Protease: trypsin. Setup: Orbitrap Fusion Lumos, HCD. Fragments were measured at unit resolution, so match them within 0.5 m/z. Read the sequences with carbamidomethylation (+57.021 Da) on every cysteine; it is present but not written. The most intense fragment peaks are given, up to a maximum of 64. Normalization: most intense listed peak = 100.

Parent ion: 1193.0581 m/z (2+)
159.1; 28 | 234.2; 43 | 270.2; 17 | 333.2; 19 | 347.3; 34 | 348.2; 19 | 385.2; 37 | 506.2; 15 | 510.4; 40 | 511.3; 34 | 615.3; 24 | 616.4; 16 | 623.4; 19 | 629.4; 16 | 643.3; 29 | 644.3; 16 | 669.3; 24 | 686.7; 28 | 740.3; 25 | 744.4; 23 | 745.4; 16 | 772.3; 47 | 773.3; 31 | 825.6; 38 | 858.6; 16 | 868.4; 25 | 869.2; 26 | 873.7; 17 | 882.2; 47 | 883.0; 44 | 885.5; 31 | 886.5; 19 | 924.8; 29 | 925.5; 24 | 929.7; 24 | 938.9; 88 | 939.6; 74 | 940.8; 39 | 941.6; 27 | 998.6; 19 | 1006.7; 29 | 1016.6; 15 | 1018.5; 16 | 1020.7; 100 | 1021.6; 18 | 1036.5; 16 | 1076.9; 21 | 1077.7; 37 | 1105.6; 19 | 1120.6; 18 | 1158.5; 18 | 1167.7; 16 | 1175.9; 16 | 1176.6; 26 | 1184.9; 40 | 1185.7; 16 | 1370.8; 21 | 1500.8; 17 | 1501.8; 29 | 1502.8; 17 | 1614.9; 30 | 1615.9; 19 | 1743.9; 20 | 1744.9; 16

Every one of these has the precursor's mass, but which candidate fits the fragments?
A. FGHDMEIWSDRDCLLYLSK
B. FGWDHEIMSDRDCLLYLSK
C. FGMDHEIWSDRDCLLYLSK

Option B, FGWDHEIMSDRDCLLYLSK.

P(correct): 99%
Identified fragments:
ion	m/z
W immonium	159.1
y2	234.2
y3	347.3
b4	506.2
y4	510.4
a5	615.3
y5	623.4
b5	643.3
b5+i	644.3
a6	744.4
b6	772.3
b13²⁺	825.6
b7-NH3	868.4
b14²⁺	882.2
b7	885.5
b7+i	886.5
b8	1016.6
y9	1167.7
parent-NH3²⁺	1184.9
y12	1500.8